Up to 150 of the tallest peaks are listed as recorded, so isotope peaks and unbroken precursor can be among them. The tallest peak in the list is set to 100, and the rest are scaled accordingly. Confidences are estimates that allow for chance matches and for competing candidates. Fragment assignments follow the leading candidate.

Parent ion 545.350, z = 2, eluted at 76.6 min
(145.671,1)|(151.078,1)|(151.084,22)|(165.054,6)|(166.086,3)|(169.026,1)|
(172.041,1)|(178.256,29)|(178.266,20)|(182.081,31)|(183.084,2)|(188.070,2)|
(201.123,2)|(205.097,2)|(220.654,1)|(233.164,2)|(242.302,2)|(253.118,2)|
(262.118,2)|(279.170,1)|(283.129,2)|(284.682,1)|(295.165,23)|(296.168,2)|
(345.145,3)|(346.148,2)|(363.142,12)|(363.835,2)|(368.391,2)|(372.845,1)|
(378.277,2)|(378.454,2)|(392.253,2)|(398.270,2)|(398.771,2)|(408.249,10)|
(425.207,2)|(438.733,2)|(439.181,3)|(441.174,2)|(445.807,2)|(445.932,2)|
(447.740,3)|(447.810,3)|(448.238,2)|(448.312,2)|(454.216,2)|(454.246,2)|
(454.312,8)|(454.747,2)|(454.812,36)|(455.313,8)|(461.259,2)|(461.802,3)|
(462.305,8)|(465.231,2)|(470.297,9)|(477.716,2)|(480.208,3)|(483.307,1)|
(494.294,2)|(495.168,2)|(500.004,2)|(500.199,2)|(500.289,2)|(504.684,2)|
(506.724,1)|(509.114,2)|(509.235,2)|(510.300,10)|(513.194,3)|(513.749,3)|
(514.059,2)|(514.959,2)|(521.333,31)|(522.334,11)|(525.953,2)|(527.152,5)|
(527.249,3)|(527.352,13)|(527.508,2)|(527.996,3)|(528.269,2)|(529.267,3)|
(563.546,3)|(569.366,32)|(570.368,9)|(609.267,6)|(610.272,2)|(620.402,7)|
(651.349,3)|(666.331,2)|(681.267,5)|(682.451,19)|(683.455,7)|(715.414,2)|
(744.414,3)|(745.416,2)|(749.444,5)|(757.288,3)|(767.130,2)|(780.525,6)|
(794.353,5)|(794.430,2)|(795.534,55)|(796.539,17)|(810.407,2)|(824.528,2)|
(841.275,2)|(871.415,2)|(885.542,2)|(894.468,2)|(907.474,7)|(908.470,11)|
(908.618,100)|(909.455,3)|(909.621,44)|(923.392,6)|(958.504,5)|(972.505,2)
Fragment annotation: y1 182.081 | y2 295.165 | y3 408.249 | y4 521.333 | y5 620.402 | y6 749.444 | b4 470.297 | b5 569.366 | b6 682.451 | b7 795.534 | b7^2 398.270 | b8 908.618 | b8^2 454.812 | b8-H2O^2 445.807 | y1 M+1 183.084 | y2 M+1 296.168 | b7^2 M+1 398.771 | b8^2 M+1 455.313 | y4 M+1 522.334 | b5 M+1 570.368 | b6 M+1 683.455 | b7 M+1 796.539 | b8 M+1 909.621
Peptide candidates: {"KVLEVLLLY": "99%"}
Mods: none
Molecular formula: C54H92N10O13
Monoisotopic mass: 1088.6845 Da
Explained intensity: 57%
Backbone bonds with an ion: 6 of 8

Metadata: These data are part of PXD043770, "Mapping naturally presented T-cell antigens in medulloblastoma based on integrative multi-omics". Taxon: Homo sapiens. Sample details: material: brain tumor tissue; clinical group: medulloblastoma; extract: HLA class I immunoprecipitation (W6/32). Sample preparation did not include digestion with a protease. Setup: Orbitrap Fusion Lumos, CID.